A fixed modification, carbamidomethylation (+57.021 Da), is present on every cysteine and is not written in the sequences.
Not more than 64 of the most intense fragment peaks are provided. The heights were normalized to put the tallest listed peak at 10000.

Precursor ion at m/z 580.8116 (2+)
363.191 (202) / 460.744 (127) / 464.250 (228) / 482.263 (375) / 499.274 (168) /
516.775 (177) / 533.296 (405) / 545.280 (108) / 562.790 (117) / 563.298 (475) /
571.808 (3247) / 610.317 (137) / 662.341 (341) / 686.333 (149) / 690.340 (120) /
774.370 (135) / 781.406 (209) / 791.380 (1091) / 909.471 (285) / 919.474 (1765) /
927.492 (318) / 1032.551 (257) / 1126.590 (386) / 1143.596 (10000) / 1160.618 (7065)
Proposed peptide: QLKEEGLESK (99%)
Modifications: none
Calculated monoisotopic mass: 1159.6085 Da
Protein: tRNA uridine(34) hydroxylase (trhO, A0A1J7BUH6)
Position in protein: 233-242
Organism: Flavobacterium johnsoniae
Precursor neutral mass: 1159.609 Da
Residues the ladder does not order: G6-L7, S9-K10
Identified fragments: y3 (363.191) | b8++ (464.250) | b4-NH3 (482.263) | y9++ (516.775) | y5 (533.296) | p-H2O++ (571.808) | b5-H2O (610.317) | y6 (662.341) | y7-NH3 (774.370) | b7-NH3 (781.406) | y7 (791.380) | b8-H2O (909.471) | y8 (919.474) | b8 (927.492) | y9 (1032.551) | p (1160.618)

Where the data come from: Species: Flavobacterium johnsoniae. Enzyme used for proteolysis: trypsin. Spectra were acquired on timsTOF Pro.